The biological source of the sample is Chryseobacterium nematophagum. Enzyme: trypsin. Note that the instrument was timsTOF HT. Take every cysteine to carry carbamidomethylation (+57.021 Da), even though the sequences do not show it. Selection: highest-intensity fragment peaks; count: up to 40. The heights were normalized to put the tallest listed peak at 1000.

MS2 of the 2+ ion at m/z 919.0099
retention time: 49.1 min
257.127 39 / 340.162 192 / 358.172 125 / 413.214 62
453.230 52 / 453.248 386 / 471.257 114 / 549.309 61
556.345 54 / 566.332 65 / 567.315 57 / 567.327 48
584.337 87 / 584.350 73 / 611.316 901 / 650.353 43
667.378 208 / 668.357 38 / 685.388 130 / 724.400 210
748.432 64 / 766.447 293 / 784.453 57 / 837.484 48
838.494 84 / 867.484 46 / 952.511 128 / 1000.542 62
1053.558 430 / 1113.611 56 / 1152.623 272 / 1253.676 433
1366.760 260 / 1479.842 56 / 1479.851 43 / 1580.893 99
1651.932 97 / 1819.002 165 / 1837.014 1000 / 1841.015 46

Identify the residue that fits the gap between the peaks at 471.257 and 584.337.
The observed gap, 113.080, agrees with the residue mass of leucine or isoleucine (L/I), 113.084.

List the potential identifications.
NAATILTVTDIIPTHEK
Est. probability: 99%

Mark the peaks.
{"parent+": 1837.01, "y5+": 611.32, "y11+": 1253.68, "y9+": 1053.56, "b5-H2O+": 453.25, "b8-H2O+": 766.45, "y10+": 1152.62, "y12+": 1366.76, "y6+": 724.40, "b7-H2O+": 667.38, "b4-H2O+": 340.16, "b7+": 685.39, "y8+": 952.51, "b4+": 358.17, "b5+": 471.26, "y14+": 1580.89, "y15+": 1651.93, "b6+": 584.34, "b6-H2O+": 566.33, "y3+": 413.21, "b8+": 784.45, "b6-NH3+": 567.32, "y13+": 1479.84, "b11+": 1113.61, "a6+": 556.35, "y7+": 837.48, "b3+": 257.13, "b7-NH3+": 668.36}

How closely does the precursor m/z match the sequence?
The error is +3.2 ppm relative to the theoretical m/z of 919.0069.

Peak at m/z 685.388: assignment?
m/z 685.388 is assigned as b7+, that is, the first 7 residues (NAATILT), charge 1+.